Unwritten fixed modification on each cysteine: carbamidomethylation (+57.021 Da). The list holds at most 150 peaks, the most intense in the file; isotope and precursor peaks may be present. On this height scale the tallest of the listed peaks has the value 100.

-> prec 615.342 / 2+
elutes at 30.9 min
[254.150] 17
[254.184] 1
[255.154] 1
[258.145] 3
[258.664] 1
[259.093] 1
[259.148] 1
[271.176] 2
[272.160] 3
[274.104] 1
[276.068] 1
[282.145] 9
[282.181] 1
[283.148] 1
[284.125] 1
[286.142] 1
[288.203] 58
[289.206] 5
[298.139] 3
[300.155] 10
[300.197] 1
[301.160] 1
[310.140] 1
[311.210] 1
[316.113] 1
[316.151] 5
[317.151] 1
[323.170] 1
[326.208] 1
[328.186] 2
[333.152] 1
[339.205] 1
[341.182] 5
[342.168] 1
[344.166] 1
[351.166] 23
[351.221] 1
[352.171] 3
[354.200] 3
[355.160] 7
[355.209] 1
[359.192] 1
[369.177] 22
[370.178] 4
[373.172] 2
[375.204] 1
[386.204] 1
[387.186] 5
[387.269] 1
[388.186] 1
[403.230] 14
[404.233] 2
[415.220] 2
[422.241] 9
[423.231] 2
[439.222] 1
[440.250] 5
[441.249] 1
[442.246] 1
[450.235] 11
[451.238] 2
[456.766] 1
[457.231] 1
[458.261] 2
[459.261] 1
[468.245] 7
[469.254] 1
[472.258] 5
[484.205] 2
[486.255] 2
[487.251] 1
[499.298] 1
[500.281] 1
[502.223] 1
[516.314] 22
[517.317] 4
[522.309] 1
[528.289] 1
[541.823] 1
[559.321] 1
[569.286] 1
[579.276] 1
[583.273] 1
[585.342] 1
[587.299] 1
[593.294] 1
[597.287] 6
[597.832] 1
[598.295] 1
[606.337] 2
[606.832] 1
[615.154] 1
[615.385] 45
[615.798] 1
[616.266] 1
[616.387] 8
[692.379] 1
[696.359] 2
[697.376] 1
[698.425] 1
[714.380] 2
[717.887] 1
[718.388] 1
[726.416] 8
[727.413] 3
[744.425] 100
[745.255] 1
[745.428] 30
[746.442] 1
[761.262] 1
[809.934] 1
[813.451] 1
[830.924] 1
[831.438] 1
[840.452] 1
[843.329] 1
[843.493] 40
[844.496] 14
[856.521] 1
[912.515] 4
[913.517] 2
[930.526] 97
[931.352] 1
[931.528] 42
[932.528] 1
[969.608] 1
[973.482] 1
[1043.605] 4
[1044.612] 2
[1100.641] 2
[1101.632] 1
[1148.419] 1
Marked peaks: y2 at 288.203, y3 at 403.230, y4 at 516.314, y6 at 744.425, y7 at 843.493, y8 at 930.526, y9 at 1043.605, y9²⁺ at 522.309, b3 at 300.155, b4 at 387.186, b5 at 486.255, y2-NH3 at 271.176, y3-NH3 at 386.204, y6-H2O at 726.416, y8-H2O at 912.515, y8-H2O²⁺ at 456.766, b3-H2O at 282.145, b4-H2O at 369.177, b5-H2O at 468.245, b6-H2O at 597.287, b7-H2O at 696.359, a3 at 272.160, a4 at 359.192, a5 at 458.261, prec-H2O²⁺ at 606.337, internal GIS at 258.145, internal SVE-H2O at 298.139, internal SVE at 316.151, internal VEV at 328.186, internal SVEV at 415.220, internal EVLD at 457.231, internal GIS iso1 at 259.148, b3-H2O iso1 at 283.148, y2 iso1 at 289.206, b3 iso1 at 301.160, internal SVE iso1 at 317.151, b4-H2O iso1 at 370.178, b4 iso1 at 388.186, y3 iso1 at 404.233, a5 iso1 at 459.261, y4 iso1 at 517.317, b6-H2O iso1 at 598.295, y6-H2O iso1 at 727.413, y6 iso1 at 745.428, y7 iso1 at 844.496, y8-H2O iso1 at 913.517, y8 iso1 at 931.528, y8 iso2 at 932.528, y9 iso1 at 1044.612
Match: EGISVEVLDLR [0.99]
Formula: C53H92N14O19 | Share of listed intensity explained: 73% | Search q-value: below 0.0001 | Source protein: Pyruvate dehydrogenase complex, E1 component, pyruvate dehydrogenase, beta subunit (pdhB, Q1D8Y7) | Species: Myxococcus xanthus
Likely co-fragmented peptide: ASGTAPADMACDLLPPMK (3+, m/z 615.96): y3 at 375.204, y4 at 472.258, y5 at 585.342, y6 at 698.425, y7 at 813.451, y8 at 973.482

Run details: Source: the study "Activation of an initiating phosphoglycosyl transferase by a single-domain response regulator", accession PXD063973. Organism: Myxococcus xanthus DK 1622. Conditions of this sample: strain: DK1622 background; material: cells. The digestion used trypsin. Measured on Orbitrap Exploris 480 (HCD).